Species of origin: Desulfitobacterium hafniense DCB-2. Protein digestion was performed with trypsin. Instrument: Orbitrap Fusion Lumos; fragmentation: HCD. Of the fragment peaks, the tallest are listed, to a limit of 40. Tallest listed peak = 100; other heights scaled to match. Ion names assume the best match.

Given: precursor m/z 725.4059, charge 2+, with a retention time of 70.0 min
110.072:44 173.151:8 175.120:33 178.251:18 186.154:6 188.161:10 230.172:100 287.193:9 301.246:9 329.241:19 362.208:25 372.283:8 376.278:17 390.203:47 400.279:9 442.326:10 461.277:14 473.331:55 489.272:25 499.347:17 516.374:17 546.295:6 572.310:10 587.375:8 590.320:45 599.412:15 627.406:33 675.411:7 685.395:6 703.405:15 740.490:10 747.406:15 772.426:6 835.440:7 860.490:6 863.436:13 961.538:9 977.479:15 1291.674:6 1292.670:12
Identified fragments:
376.278: y1
473.331: y2
587.375: y3
747.406: y4
860.490: y5
961.538: y6
390.203: b1
489.272: b2
590.320: b3
703.405: b4
863.436: b5
977.479: b6
572.310: b3-H2O
685.395: b4-H2O
362.208: a1
461.277: a2
675.411: a4
835.440: a5
230.172: intact tag
Best hit: [+229.1629]-C[+57.0215]VTIC[+57.0215]NPK[+229.1629]
Probability correct: 99%
Runners-up: none
Mods: a TMT 6/10/11-plex tag on the N-terminus, carbamidomethylation on C1, carbamidomethylation on C5 and a TMT 6/10/11-plex tag on K8; Calculated monoisotopic mass: 1448.7885 Da; Precursor mass error: +6.0 ppm; Share of listed intensity explained: 59%; Cleavages seen: 7 of 7; From protein: Ferredoxin (Dhaf_3403, B8FPI9); Precursor neutral mass: 1448.797 Da; Order taken from the database: none